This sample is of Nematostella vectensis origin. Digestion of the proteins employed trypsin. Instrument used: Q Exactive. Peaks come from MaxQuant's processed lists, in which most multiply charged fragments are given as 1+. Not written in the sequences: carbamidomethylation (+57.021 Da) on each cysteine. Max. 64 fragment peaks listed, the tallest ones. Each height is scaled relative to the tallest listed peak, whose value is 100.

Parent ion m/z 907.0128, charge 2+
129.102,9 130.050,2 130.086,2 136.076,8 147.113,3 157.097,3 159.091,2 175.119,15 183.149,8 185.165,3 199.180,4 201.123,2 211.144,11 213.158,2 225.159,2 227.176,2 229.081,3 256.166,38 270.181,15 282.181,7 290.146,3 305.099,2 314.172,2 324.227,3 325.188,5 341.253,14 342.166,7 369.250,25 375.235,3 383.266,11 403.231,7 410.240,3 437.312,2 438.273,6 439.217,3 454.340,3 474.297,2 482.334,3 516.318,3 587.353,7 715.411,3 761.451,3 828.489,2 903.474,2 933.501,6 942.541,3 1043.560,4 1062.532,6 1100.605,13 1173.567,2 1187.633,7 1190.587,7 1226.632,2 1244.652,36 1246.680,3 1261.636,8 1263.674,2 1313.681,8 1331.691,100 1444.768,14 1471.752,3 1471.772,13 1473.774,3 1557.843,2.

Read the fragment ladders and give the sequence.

Taking the precursor at m/z 907.0128 with its charge of 2+, we get a neutral mass of 1812.011 Da.

y series from the C-terminal end, starting value H2O + H+ (19.018):
y1 175.119: +156.101 = R
y2 290.146: +115.027 = D
y3 403.231: +113.085 = L/I
y4 516.318: +113.087 = L/I
y5 587.353: +71.035 = A
y6 715.411: +128.058 = Q
y7 828.489: +113.078 = L/I
y8 942.541: +114.052 = N
y10 1100.605: +158.064 = a gap that could be A + S, or G + T
y11 1187.633: +87.028 = S
y12 1244.652: +57.019 = G
y13 1331.691: +87.039 = S
y14 1444.768: +113.077 = L/I
y15 1557.843: +113.075 = L/I
Gap from the last y ion to MH+: 255.18 = a gap that could be R + V

Here is the b series, read from the N-terminus and starting from a proton (1.007):
b ion 157.097: +156.090 = a gap that could be R, or G + V
b ion 256.166: +99.069 = V
b ion 369.250: +113.084 = L/I
b ion 482.334: +113.084 = L/I

Sequence with mass gaps: [156.090]VLLSGS[158.064]NLQALLDR. Leu and Ile weigh the same, so both are written L.

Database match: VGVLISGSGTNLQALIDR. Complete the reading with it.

- VG: calculated 156.090, observed 156.090
- GT: calculated 158.069, observed 158.064
Calculated mass 1812.011 Da; observed 1812.011 Da.

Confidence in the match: almost certain, 99%
Peak annotations: 129.10: a2 | 157.10: b2 | 175.12: y1 | 185.17: int(VL-CO) | 199.18: int(LI-CO) | 201.12: int(IS) | 213.16: int(VL) | 227.18: int(LI) | 256.17: b3 | 270.18: int(GVL) | 290.15: y2 | 341.25: a4 | 369.25: b4 | 383.27: int(GVLI) | 403.23: y3 | 454.34: a5 | 482.33: b5 | 516.32: y4 | 587.35: y5 | 715.41: y6 | 828.49: y7 | 942.54: y8 | 1100.61: y10 | 1187.63: y11 | 1244.65: y12 | 1313.68: y13-H2O | 1331.69: y13 | 1444.77: y14 | 1557.84: y15